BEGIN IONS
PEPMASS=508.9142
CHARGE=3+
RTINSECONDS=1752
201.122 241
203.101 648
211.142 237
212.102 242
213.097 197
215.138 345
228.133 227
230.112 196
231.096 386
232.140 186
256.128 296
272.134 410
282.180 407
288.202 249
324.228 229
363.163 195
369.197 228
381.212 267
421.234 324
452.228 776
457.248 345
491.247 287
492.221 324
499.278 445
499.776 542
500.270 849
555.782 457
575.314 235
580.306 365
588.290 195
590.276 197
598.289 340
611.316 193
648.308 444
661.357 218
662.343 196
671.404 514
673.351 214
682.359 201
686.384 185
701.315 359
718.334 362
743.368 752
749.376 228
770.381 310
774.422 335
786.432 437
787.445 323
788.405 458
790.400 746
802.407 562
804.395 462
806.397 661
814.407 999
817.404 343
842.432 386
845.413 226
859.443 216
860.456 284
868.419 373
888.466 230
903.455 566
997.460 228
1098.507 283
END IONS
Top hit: VTEPTEGEAEIHGR (confidence 90%)
Formula: C63H101N19O25
Error: -0.5 ppm
Matched intensity: 10%
Backbone bonds with an ion: 9 of 13
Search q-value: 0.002
Precursor neutral mass: 1523.721 Da
Assigned peaks: 868.419: y8, 598.289: y11++, 1098.507: y10, 201.122: b2, 997.460: y9, 369.197: y3, 682.359: y6, 611.316: y5, 232.140: y2

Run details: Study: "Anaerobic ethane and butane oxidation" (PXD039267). Conditions of this sample: organism: enrichment culture dominated by Candidatus Alkanivorans nitratireducens; material: enrichment culture cells; treatment: butane and nitrate; time: Phase 2 (nitrite reduction after nitrate depletion); setting: anaerobic bioreactor. For digestion, trypsin was used. Mass spectrometer: Q Exactive. Fragmentation method: HCD.